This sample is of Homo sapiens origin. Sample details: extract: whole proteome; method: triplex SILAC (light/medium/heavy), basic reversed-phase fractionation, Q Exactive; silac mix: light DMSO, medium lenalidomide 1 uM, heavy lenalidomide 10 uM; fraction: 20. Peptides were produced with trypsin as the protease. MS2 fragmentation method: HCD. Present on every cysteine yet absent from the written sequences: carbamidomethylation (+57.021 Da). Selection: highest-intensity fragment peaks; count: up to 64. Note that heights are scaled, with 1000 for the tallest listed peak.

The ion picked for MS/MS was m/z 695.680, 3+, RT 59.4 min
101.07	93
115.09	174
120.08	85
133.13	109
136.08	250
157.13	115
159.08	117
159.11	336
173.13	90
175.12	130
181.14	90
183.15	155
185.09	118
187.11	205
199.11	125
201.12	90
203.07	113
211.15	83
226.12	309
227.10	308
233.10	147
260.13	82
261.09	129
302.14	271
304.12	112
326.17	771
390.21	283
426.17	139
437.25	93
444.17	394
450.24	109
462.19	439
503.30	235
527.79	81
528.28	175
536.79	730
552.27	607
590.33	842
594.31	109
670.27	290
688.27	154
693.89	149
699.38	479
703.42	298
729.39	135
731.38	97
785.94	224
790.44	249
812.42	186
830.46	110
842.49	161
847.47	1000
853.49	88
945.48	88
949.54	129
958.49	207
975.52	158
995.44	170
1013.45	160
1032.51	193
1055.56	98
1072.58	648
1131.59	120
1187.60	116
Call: SDTGTPEPLDPQGSLSLSQR (prob. 0.99)
Elemental formula: C86H141N25O35
Monoisotopic mass: 2084.0022 Da
Bond coverage: 14 of 19
Organism: Homo sapiens
Order taken from the database: S1-D2, G4-T5, P6-E7, P8-L9, S18-Q19
Fragment assignments: 175.12 is y1, 390.21 is y3, 503.30 is y4, 590.33 is y5, 703.42 is y6, 790.44 is y7, 847.47 is y8, 975.52 is y9, 1072.58 is y10, 536.79 is y10^2+, 1187.60 is y11, 594.31 is y11^2+, 699.38 is y13^2+, 812.42 is y15^2+, 203.07 is b2, 304.12 is b3, 462.19 is b5, 688.27 is b7, 1013.45 is b10, 958.49 is y9-NH3, 1055.56 is y10-NH3, 527.79 is y10-H2O^2+, 528.28 is y10-NH3^2+, 444.17 is b5-H2O, 670.27 is b7-H2O, 995.44 is b10-H2O, 159.08 is internal TG, 173.13 is internal SL-CO, 183.15 is internal PL-CO, 199.11 is internal TP, 201.12 is internal SL, 211.15 is internal PL, 226.12 is internal PQ, 227.10 is internal PE, 260.13 is internal TGT, 326.17 is internal PLD, 552.27 is internal PEPLD, 101.07 is imm Q